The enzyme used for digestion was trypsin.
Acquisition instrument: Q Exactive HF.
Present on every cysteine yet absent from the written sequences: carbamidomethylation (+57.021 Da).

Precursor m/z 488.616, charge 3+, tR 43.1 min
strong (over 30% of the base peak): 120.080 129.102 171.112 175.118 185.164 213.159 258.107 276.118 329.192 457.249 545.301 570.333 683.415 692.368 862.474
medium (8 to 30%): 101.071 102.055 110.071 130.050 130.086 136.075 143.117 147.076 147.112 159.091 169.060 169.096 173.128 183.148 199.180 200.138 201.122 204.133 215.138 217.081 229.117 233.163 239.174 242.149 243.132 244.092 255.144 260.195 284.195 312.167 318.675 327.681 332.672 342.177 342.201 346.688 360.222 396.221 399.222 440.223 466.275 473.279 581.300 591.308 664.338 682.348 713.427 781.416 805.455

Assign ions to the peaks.
m/z 175.118: y1
m/z 329.192: y3
m/z 457.249: y4
m/z 570.333: y5
m/z 683.415: y6
m/z 169.096: b2
m/z 581.300: b6
m/z 682.348: b7
m/z 781.416: b8
m/z 255.144: y2-NH3
m/z 312.167: y3-NH3
m/z 440.223: y4-NH3
m/z 664.338: b7-H2O
m/z 396.221: int PLGQ
m/z 101.071: immonium Q

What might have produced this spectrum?
APLGQNTVLLQGPR
Assignment confidence: secure

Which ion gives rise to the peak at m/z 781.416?
The peak at m/z 781.416 is b8: the first 8 residues (APLGQNTV), charge 1+.